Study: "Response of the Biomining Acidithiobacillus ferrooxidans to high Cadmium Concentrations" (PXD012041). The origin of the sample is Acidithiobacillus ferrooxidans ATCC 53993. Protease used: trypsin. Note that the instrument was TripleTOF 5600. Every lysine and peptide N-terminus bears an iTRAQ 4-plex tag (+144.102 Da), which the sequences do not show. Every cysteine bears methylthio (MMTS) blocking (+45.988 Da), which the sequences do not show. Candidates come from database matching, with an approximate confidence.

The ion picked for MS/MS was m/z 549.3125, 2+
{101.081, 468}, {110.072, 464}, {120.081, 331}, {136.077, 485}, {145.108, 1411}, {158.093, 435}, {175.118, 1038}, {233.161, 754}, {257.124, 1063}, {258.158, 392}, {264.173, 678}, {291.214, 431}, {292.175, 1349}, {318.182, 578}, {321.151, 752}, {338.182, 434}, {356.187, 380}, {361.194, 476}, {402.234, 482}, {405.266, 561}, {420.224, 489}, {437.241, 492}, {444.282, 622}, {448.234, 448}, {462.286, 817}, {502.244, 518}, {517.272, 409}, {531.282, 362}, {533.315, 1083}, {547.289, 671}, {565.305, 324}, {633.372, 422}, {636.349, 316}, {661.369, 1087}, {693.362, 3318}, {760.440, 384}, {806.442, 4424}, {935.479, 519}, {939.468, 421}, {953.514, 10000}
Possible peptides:
1. FIGAQVYR - firm
Chemical formula: C49[13C]3H80N13[15N]O12; Monoisotopic mass: 1096.6151 Da; Error: -4.2 ppm; Explained intensity: 52%; Bonds covered: 7 of 7; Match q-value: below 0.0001; Species: Acidithiobacillus ferrooxidans
Explained peaks:
* 120.08 = imm(F)
* 136.08 = imm(Y)
* 145.11 = tag ion
* 158.09 = y1-NH3
* 175.12 = y1
* 257.12 = int GAQ
* 292.18 = b1
* 321.15 = y2-NH3
* 338.18 = y2
* 356.19 = int GAQV
* 405.27 = b2
* 420.22 = y3-NH3
* 437.24 = y3
* 462.29 = b3
* 533.32 = b4
* 565.31 = y4
* 636.35 = y5
* 661.37 = b5
* 693.36 = y6
* 760.44 = b6
* 806.44 = y7